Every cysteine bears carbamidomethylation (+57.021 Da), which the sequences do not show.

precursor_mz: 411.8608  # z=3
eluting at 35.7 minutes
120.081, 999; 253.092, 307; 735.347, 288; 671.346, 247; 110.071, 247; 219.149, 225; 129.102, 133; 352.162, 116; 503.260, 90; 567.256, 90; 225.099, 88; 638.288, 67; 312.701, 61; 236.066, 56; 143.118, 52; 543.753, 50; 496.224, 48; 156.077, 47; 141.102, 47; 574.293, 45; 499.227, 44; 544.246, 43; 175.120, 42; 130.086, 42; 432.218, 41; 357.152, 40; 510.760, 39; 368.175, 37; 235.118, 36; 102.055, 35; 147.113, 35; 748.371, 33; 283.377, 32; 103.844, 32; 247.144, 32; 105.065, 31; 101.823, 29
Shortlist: {"FVDHPAASSM(+15.99)R": "confident"}
Molecular formula: C52H80N16O17S
Share of listed intensity explained: 80%
Cleavages seen: 7 of 10
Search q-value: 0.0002
Observed mass: 1232.561 Da
Fragment ions:
  120.081 imm F
  253.092 int. DH
  735.347 y(7)
  671.346 y(7)-CH4SO
  110.071 imm H
  219.149 a(2)
  352.162 int. VDH
  503.260 y(5)-CH4SO
  567.256 y(5)
  225.099 int. DH-CO
  638.288 y(6)
  543.753 y(10)++
  496.224 y(4)
  574.293 y(6)-CH4SO
  499.227 b(4)
  175.120 y(1)
  432.218 y(4)-CH4SO
  368.175 y(7)++
  235.118 int. HP
  247.144 b(2)

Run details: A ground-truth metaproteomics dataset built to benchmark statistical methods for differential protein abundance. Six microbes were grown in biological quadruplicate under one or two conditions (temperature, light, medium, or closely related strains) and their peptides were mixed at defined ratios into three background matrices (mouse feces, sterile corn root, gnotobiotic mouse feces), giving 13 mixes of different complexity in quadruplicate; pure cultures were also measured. Proteins were subjected to digestion with trypsin. Instrument: Orbitrap Exploris 480; fragmentation: HCD.